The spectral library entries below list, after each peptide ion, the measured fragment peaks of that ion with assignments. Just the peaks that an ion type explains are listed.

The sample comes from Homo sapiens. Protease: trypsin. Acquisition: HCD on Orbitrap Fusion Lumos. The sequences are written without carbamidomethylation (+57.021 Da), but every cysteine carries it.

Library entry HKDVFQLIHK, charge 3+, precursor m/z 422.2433
mass 110.071 | I 1000 | ann Imm-H
mass 120.080 | I 997 | ann Imm-F
mass 129.102 | I 371 | ann y1-18
mass 130.086 | I 209 | ann y1-17
mass 147.112 | I 323 | ann y1
mass 248.150 | I 139 | ann b2-18
mass 266.161 | I 646 | ann b2
mass 284.171 | I 607 | ann y2
mass 314.166 | I 115 | ann b5^2+
mass 363.177 | I 131 | ann b3-18
mass 364.234 | I 236 | ann internal-LIH
mass 381.188 | I 160 | ann b3
mass 397.255 | I 324 | ann y3
mass 416.569 | I 115 | ann prec-17^3+
mass 452.261 | I 131 | ann a4
mass 480.256 | I 217 | ann b4
mass 510.340 | I 336 | ann y4
mass 621.372 | I 453 | ann y5-17
mass 638.398 | I 234 | ann y5
mass 981.554 | I 136 | ann b8
Reliability: 99%

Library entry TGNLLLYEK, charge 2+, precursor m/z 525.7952
mass 129.102 | I 106 | ann y1-18
mass 130.086 | I 72 | ann y1-17
mass 131.081 | I 200 | ann a2
mass 136.076 | I 52 | ann Imm-Y
mass 147.113 | I 196 | ann y1
mass 159.076 | I 409 | ann b2
mass 172.072 | I 48 | ann internal-GN
mass 199.180 | I 47 | ann internal-LL-28
mass 200.139 | I 138 | ann internal-NL-28
mass 227.175 | I 77 | ann internal-LL
mass 228.134 | I 63 | ann internal-NL
mass 245.124 | I 40 | ann a3
mass 249.160 | I 33 | ann internal-LY-28
mass 255.109 | I 60 | ann b3-18
mass 258.145 | I 152 | ann y2-18
mass 273.119 | I 571 | ann b3
mass 276.155 | I 244 | ann y2
mass 277.155 | I 51 | ann internal-LY
mass 285.156 | I 55 | ann internal-GNL
mass 293.113 | I 58 | ann internal-YE
mass 341.218 | I 87 | ann internal-NLL
mass 358.208 | I 136 | ann a4
mass 368.192 | I 41 | ann b4-18
mass 386.203 | I 158 | ann b4
mass 390.238 | I 43 | ann internal-LLY
mass 398.240 | I 34 | ann internal-GNLL
mass 406.197 | I 50 | ann internal-LYE
mass 439.219 | I 573 | ann y3
mass 454.302 | I 40 | ann internal-NLLL
mass 471.292 | I 41 | ann a5
mass 481.276 | I 34 | ann b5-18
mass 482.261 | I 85 | ann b5-17
mass 499.287 | I 51 | ann b5
mass 516.789 | I 99 | ann prec-18^2+
mass 517.284 | I 47 | ann prec-17^2+
mass 519.281 | I 48 | ann internal-LLYE
mass 552.302 | I 759 | ann y4
mass 595.345 | I 34 | ann b6-17
mass 665.386 | I 1000 | ann y5
mass 778.470 | I 488 | ann y6
mass 875.487 | I 96 | ann y7-17
mass 892.513 | I 532 | ann y7
mass 932.508 | I 203 | ann y8-17
mass 949.534 | I 456 | ann y8
Reliability: 99%

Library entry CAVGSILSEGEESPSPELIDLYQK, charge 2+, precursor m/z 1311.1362
mass 204.079 | I 165 | ann a2
mass 232.075 | I 432 | ann b2
mass 258.145 | I 314 | ann y2-17
mass 275.170 | I 139 | ann y2
mass 331.143 | I 508 | ann b3
mass 438.235 | I 440 | ann y3
mass 457.188 | I 252 | ann b5-18
mass 475.195 | I 185 | ann b5
mass 551.319 | I 306 | ann y4
mass 560.282 | I 168 | ann a6
mass 568.300 | I 131 | ann internal-PELID
mass 570.271 | I 399 | ann b6-18
mass 588.278 | I 147 | ann b6
mass 666.345 | I 691 | ann y5
mass 683.352 | I 210 | ann b7-18
mass 701.366 | I 236 | ann b7
mass 770.385 | I 129 | ann b8-18
mass 779.426 | I 306 | ann y6
mass 892.513 | I 272 | ann y7
mass 1004.516 | I 837 | ann y8-17
mass 1118.606 | I 629 | ann y9
mass 1302.692 | I 1000 | ann y11
mass 1389.723 | I 615 | ann y12
mass 1518.768 | I 255 | ann y13
mass 1647.790 | I 181 | ann y14
mass 1704.837 | I 594 | ann y15
mass 1920.910 | I 413 | ann y17
Reliability: 99%

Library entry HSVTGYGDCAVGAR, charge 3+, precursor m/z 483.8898
mass 110.071 | I 141 | ann Imm-H
mass 133.043 | I 248 | ann Imm-C(cam)
mass 136.075 | I 706 | ann Imm-Y
mass 143.118 | I 180 | ann internal-AV-28
mass 158.092 | I 70 | ann y1-17
mass 171.112 | I 168 | ann internal-AV
mass 173.055 | I 107 | ann internal-GD
mass 175.119 | I 287 | ann y1
mass 193.097 | I 67 | ann internal-GY-28
mass 204.080 | I 63 | ann internal-CA-28
mass 221.092 | I 62 | ann internal-GY
mass 225.098 | I 140 | ann b2
mass 228.134 | I 96 | ann internal-AVG
mass 232.075 | I 61 | ann internal-CA
mass 246.156 | I 125 | ann y2
mass 286.151 | I 106 | ann y3-17
mass 303.177 | I 904 | ann y3
mass 317.160 | I 140 | ann y6^2+
mass 324.166 | I 94 | ann b3
mass 351.663 | I 77 | ann b7^2+
mass 402.245 | I 1000 | ann y4
mass 407.204 | I 96 | ann b4-18
mass 425.214 | I 123 | ann b4
mass 464.224 | I 190 | ann b5-18
mass 473.282 | I 864 | ann y5
mass 482.235 | I 586 | ann b5
mass 617.302 | I 74 | ann a6
mass 627.288 | I 90 | ann b6-18
mass 633.312 | I 567 | ann y6
mass 645.298 | I 348 | ann b6
mass 702.319 | I 206 | ann b7
mass 748.339 | I 163 | ann y7
mass 805.360 | I 260 | ann y8
mass 817.346 | I 418 | ann b8
mass 977.373 | I 70 | ann b9
mass 1048.410 | I 107 | ann b10
Reliability: 99%